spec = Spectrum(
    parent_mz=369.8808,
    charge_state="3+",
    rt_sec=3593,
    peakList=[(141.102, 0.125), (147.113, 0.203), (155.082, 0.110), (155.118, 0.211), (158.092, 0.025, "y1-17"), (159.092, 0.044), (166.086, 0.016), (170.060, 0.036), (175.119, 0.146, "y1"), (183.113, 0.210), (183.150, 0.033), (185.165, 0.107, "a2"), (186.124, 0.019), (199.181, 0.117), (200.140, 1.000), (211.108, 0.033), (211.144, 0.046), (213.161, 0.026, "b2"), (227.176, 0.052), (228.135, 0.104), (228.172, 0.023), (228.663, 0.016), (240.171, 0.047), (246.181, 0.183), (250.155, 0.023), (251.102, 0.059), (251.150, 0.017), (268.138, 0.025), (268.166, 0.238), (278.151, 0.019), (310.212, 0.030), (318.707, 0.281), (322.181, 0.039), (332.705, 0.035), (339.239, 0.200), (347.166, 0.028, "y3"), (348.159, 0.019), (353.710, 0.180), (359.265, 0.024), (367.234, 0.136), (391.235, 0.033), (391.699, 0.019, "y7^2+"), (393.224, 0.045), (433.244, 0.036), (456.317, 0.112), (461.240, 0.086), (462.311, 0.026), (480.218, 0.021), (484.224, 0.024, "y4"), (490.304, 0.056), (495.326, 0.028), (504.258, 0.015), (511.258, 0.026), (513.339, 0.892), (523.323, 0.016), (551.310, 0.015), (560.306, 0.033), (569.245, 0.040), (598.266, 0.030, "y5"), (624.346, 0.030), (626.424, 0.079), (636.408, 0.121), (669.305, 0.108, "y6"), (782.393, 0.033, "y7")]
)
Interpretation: VIIIANHGDR (prob. 0.90)
Calculated mass: 1106.6196 Da; Bond coverage: 7 of 9; Source protein: UTP--glucose-1-phosphate uridylyltransferase (Ugp2, A0A9K3Y8H8); Precursor neutral mass: 1106.621 Da; Specificity: one end was not made by the enzyme; Residues whose order the peaks leave open: V1-I2, G8-D9

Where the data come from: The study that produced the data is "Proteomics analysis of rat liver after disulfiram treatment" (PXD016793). The sample derives from Rattus norvegicus. Sample details: strain: Sprague-Dawley; material: liver; treatment: none (standard diet alone); dose: 0 mg/kg body weight; medium: standard diet; time: 12 weeks. Cleaved with trypsin. The mass spectrometer used was Q Exactive, with HCD as the fragmentation method.